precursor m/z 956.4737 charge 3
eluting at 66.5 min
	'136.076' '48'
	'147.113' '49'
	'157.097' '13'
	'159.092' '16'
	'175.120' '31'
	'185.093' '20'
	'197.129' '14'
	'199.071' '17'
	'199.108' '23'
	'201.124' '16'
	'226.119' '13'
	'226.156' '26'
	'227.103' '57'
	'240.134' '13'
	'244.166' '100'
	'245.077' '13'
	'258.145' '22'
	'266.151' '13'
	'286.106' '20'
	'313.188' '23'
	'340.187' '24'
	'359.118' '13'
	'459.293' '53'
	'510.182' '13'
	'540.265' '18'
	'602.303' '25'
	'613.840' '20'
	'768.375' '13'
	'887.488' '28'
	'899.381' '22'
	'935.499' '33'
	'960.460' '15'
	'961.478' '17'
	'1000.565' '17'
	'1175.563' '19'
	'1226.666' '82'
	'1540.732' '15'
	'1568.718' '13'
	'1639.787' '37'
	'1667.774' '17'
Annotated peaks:
147.113	y1
459.293	y4
887.488	y8
1000.565	y9
1226.666	y11
613.840	y11 2+
199.071	b2-H2O
286.106	b3-H2O
240.134	internal PAA
258.145	internal GLS
266.151	internal PPA
313.188	internal PSK
340.187	internal PEI
540.265	internal PEIAE
Peptide: DTSPPAAEKAETGLSSVPEIAEVEPSKK
Certainty: 60%
Measured neutral mass: 2866.399 Da

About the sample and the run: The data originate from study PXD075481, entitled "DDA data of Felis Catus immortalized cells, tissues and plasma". This one is from Felis catus. The sample: material: brain tissue; health: healthy. Proteolysis was carried out with trypsin. MS instrument: Q Exactive HF | fragmentation: HCD.